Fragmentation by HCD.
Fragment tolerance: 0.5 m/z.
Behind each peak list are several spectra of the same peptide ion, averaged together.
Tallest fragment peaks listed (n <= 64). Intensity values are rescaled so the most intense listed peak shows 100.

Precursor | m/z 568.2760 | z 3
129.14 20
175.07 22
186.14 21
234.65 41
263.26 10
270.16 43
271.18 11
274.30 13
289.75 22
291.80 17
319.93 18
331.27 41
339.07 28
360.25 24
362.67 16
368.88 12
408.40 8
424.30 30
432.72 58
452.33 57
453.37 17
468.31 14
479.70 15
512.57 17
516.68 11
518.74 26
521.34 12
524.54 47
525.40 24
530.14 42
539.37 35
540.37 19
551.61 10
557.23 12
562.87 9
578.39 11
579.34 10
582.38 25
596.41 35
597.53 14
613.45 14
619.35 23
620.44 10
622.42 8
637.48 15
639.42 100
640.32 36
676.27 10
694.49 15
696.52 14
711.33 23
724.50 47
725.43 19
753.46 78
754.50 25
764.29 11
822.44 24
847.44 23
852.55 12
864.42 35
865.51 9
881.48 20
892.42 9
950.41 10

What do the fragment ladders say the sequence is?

Precursor neutral mass is 1701.806 Da (m/z 568.2760, charge state 3+).

y series, C-terminal end first, starting from the mass of water plus a proton (19.018):
y1 175.07: +156.05 = R
y2 274.30: +99.23 = V
y3 331.27: +56.97 = G
y4 468.31: +137.04 = H
y5 525.40: +57.09 = G
y6 582.38: +56.98 = G
y7 639.42: +57.04 = G
y8 753.46: +114.04 = N
y9 881.48: +128.02 = K/Q
Subtract the last y ion from the whole peptide (MH+): 821.33 = a stretch that the mass alone does not identify

Reading from the N-terminal end, the b series starts at a proton (1.007):
b2 270.16: +269.15 = a mass that would fit L/I + R
b ion 694.49: +424.33 = a stretch that the mass alone does not identify
b ion 822.44: +127.95 = K/Q
b ion 950.41: +127.97 = K/Q

So far the sequence reads [269.15][424.33](K/Q)(K/Q)NGGGHGVR, with masses in place of the unread parts.

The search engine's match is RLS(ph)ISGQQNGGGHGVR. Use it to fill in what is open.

RL accounts for the 269.15 gap (calc. 269.185).
S(ph)ISG accounts for the 424.33 gap (calc. 424.136).
The peptide's calculated mass is 1701.806 Da.

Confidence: fairly confident, 95%
Fragment annotation:
- 129.14: a1
- 175.07: y1
- 234.65: y4^2
- 263.26: y5^2
- 270.16: b2
- 274.30: y2
- 291.80: y6^2
- 331.27: y3
- 452.33: b4-H3PO4
- 453.37: b4-H3PO4 isotope
- 468.31: y4
- 512.57: b10-H3PO4^2
- 525.40: y5
- 539.37: b5-H3PO4
- 582.38: y6
- 596.41: b6-H3PO4
- 597.53: b6-H3PO4 isotope
- 619.35: b5-H2O
- 620.44: b5-H2O isotope
- 622.42: y7-NH3
- 639.42: y7
- 640.32: y7 isotope
- 694.49: b6
- 724.50: b7-H3PO4
- 725.43: b7-H3PO4 isotope
- 753.46: y8
- 754.50: y8 isotope
- 822.44: b7
- 852.55: b8-H3PO4
- 881.48: y9
- 950.41: b8